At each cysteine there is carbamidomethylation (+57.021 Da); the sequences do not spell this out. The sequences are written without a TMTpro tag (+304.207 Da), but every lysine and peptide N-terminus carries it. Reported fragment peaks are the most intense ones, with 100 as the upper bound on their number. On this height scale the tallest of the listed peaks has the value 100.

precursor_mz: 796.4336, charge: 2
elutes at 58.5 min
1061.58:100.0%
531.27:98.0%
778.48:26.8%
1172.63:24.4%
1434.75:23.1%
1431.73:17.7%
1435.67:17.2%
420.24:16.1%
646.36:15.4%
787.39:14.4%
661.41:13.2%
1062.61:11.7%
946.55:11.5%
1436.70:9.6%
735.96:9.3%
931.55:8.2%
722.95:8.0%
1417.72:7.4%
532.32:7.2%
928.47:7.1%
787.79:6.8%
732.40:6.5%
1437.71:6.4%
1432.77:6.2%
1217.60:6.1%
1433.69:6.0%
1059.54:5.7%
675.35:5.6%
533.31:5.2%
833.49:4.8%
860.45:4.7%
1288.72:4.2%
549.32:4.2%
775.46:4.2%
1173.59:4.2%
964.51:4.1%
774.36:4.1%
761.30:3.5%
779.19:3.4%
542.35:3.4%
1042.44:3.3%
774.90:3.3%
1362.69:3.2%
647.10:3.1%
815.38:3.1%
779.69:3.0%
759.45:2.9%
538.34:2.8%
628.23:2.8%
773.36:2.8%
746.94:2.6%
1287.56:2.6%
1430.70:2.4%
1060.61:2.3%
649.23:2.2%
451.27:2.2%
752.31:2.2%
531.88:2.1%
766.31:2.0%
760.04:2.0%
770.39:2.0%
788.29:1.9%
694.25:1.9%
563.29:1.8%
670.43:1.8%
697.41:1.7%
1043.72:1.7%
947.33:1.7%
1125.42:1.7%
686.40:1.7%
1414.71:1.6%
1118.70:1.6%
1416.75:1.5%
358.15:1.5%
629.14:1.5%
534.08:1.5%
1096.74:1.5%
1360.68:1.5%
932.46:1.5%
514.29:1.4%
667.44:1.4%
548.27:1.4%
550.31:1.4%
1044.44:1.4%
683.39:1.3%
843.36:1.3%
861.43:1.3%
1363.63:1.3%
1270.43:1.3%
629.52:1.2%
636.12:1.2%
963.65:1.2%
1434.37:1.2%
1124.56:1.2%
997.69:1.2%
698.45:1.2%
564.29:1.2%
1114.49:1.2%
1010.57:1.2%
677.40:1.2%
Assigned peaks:
- b1, 420.24
- y5, 531.27
- b2, 533.31
- y6-H2O, 628.23
- y6, 646.36
- b3, 661.41
- b4, 732.40
- y7, 759.45
- precursor-H2O 2+, 787.39
- b5-H2O, 815.38
- b5, 833.49
- y8, 860.45
- y8 isotope, 861.43
- b6-H2O, 928.47
- y9, 931.55
- y9 isotope, 932.46
- b6, 946.55
- y10-NH3, 1042.44
- y10, 1059.54
- y10 isotope, 1060.61
- b7, 1061.58
- b7 isotope, 1062.61
- y11, 1172.63
- y11 isotope, 1173.59
- b9, 1217.60
- b10, 1288.72
- b11, 1417.72
Assignment: DLQATLN(+0.98)GVAER
Confidence: 99%
Formula: C61[13C]7H115N17[15N]2O24 | Precursor mass error: -0.7 ppm | Share of listed intensity explained: 59% | Backbone bonds with an ion: 10 of 11 | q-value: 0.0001 | Protein match: Putative secreted hydrolase (KY5_0273, A0A291Q0N3) | Protein positions: 219-230

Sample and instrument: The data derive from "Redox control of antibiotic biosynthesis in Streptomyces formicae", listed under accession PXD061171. This one is from Streptomyces formicae. Sample details: material: whole-cell biomass; medium: SFM agar; time: 5 days growth. Proteins were cut into peptides with trypsin. Mass spectrometer: Orbitrap Eclipse. Fragmentation method: CID. The fragment scans are low resolution (about ±0.5 m/z).